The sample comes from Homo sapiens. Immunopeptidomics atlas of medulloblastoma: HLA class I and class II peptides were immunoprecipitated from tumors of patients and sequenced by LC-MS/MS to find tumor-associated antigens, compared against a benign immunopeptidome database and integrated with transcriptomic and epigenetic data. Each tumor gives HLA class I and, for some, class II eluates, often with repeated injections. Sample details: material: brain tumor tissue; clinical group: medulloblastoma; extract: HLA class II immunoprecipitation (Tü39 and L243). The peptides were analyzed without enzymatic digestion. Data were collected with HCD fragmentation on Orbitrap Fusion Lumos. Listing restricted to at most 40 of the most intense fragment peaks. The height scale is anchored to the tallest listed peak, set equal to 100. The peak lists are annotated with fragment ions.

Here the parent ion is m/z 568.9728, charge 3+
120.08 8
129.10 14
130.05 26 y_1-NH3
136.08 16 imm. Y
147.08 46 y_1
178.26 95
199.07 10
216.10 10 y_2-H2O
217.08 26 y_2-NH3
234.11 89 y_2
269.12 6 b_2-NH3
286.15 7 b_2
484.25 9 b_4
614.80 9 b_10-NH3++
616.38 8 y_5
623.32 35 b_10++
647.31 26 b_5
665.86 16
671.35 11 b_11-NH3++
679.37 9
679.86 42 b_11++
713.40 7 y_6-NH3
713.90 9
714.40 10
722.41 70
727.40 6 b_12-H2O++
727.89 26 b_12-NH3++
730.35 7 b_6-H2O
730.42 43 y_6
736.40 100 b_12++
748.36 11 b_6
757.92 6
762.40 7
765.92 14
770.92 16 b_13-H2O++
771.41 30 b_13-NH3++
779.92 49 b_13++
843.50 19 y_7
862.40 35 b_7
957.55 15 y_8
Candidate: ERPTYTNLNRLISQ (98%)
Calculated mass: 1703.8955 Da
Error: +0.6 ppm
Share of listed intensity explained: 73%
Bonds covered: 11 of 13
Order not shown by the fragments: E1-R2, P3-T4